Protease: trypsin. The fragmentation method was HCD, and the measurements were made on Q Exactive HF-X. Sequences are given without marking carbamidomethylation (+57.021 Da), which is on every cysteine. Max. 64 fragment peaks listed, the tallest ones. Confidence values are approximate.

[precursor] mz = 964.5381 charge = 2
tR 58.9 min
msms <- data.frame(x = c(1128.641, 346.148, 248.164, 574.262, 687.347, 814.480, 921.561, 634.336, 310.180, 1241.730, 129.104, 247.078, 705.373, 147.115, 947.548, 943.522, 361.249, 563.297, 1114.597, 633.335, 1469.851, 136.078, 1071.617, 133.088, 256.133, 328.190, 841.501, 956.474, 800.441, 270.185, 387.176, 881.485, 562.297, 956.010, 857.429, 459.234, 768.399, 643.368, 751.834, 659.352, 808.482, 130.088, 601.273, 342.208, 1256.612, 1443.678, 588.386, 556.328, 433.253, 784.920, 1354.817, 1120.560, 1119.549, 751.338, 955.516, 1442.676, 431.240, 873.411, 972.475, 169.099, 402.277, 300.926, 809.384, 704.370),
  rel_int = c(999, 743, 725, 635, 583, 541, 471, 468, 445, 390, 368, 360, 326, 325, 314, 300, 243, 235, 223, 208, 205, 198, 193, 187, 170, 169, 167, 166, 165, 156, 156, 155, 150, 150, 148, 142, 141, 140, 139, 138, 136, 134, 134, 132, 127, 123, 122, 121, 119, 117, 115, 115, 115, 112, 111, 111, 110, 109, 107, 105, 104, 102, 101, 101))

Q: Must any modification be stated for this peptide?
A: No reportable modification.

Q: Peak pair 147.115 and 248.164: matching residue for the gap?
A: With a residue mass of 101.048, threonine (T) matches the gap of 101.049.

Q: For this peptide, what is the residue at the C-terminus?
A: Lysine, written K.

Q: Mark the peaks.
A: y1-H2O (129.104) | y1-NH3 (130.088) | y1 (147.115) | b2 (247.078) | y2 (248.164) | internal DVI (328.190) | internal IDL (342.208) | b3 (346.148) | y3 (361.249) | a4 (431.240) | b4 (459.234) | b5 (574.262) | y5 (588.386) | a6 (659.352) | b6 (687.347) | b7 (800.441) | y7 (814.480) | y15++ (841.501) | y8 (943.522) | y9 (1071.617) | b10 (1114.597) | y10 (1128.641) | y11 (1241.730) | y12 (1354.817) | y13 (1469.851)

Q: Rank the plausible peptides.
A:
1) MDVIDLIGKEPENLITK [0.99]

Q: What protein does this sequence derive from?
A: Glucohydrolase (CKN69_04520, A0A7Z8D096, Carnobacterium divergens), residues 193 to 209 (other genes whose proteins hold it: 1).

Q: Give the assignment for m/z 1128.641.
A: What appears at m/z 1128.641 is y10, namely the last 10 residues (GKEPENLITK), charge 1+.

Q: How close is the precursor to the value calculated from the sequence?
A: The mass error is +14.5 ppm, as the calculated m/z is 964.5241.